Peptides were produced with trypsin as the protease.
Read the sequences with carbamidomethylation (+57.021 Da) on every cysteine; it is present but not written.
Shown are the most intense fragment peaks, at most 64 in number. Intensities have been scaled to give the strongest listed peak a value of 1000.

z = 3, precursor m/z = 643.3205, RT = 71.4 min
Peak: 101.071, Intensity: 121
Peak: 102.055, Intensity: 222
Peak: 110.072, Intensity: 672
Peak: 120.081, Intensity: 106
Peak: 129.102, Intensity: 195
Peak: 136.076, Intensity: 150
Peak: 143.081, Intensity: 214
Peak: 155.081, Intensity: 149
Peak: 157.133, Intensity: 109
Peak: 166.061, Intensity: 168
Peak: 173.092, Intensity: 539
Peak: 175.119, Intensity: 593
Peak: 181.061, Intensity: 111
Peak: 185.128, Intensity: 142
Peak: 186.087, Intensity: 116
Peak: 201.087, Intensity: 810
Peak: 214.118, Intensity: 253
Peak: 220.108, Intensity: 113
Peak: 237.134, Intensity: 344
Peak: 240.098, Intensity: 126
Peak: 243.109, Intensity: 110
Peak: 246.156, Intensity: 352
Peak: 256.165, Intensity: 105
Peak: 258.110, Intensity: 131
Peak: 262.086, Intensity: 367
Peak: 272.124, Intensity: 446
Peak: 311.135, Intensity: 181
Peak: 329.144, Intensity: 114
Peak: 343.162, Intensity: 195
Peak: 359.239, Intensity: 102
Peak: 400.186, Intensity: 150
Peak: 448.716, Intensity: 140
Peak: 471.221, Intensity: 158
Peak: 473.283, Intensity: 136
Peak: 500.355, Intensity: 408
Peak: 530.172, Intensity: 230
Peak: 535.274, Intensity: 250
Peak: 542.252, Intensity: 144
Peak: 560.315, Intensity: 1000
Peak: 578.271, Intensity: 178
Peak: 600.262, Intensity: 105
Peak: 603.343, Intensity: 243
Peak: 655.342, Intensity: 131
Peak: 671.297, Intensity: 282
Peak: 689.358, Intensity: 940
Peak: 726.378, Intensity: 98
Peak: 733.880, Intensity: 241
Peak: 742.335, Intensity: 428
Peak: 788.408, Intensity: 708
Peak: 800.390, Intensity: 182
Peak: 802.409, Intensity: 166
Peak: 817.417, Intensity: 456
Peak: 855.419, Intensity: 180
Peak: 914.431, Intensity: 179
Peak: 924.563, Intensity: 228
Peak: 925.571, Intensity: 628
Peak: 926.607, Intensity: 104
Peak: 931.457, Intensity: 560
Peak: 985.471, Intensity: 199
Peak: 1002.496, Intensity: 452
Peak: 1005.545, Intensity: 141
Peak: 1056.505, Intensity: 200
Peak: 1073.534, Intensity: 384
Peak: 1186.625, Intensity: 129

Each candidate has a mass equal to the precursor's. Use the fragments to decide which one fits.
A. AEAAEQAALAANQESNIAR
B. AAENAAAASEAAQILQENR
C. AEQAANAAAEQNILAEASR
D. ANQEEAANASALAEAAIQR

Candidate A: AEAAEQAALAANQESNIAR. Matched b and y fragment ions: 18 for A, 3 for B, 5 for C and 2 for D.

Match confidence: very high, 99%
Peak annotations: immonium Q (101.07) | immonium E (102.06) | internal-AA (143.08) | internal-AL-28 (157.13) | a2 (173.09) | y1 (175.12) | internal-AL (185.13) | internal-AN (186.09) | b2 (201.09) | internal-EQ-18 (240.10) | internal-NQ (243.11) | y2 (246.16) | internal-AAL (256.17) | internal-EQ (258.11) | b3 (272.12) | internal-AEQ-18 (311.14) | internal-AEQ (329.14) | b4 (343.16) | y3 (359.24) | y4 (473.28) | y5 (560.32) | b6 (600.26) | b7 (671.30) | y6 (689.36) | b8 (742.34) | y7-17 (800.39) | y7 (817.42) | b9 (855.42) | y8-17 (914.43) | y8 (931.46) | y9-17 (985.47) | y9 (1002.50) | y10-17 (1056.51) | y10 (1073.53) | y11 (1186.63)